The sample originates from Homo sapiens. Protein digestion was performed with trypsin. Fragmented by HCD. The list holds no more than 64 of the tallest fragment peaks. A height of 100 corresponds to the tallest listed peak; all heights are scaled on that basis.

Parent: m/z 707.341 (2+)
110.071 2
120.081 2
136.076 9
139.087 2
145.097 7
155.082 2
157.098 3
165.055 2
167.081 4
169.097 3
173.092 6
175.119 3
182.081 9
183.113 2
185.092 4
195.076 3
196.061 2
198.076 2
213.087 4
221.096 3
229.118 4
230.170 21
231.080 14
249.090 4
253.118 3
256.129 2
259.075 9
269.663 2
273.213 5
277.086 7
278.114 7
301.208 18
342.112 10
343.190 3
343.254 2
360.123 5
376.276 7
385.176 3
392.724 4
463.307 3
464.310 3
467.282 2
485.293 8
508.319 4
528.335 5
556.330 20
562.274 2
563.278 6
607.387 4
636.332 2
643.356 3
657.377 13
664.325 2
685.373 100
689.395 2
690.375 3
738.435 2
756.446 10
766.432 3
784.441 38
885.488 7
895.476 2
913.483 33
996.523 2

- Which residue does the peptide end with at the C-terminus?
  Tyrosine, symbol Y.

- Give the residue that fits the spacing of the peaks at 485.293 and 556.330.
  The observed gap, 71.037, agrees with the residue mass of alanine (A), 71.037.

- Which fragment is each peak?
  y1 182.08, y2 253.12, b1 301.21, b3 485.29, b4 556.33, b5 685.37, b6 784.44, b7 913.48, b3-H2O 467.28, b6-H2O 766.43, b7-H2O 895.48, b8-CH4SO 996.52, a1 273.21, a4 528.34, a5 657.38, a6 756.45, a7 885.49, int. TA-CO 145.10, int. TA-H2O 155.08, int. PS-CO 157.10, int. PS-H2O 167.08, int. TA 173.09, int. PS 185.09, int. M(ox)T-CO 221.10, int. EV 229.12, int. M(ox)T-H2O 231.08, int. M(ox)T 249.09, int. PSA 256.13, int. EM(ox)-H2O 259.08, int. EM(ox) 277.09, Y immonium 136.08, intact tag 230.17

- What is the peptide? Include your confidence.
  (tmt)-APSAEVEM(ox)TAY
Confidence: firm, 99%

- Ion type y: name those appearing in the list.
  y1 and y2.

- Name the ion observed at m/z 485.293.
  mz=485.293; ion=b3; description=the first 3 residues (APS), charge 1+

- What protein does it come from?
  Alpha-2-macroglobulin (A2M, Q7SIH1, Bos taurus), residues 1238 to 1248.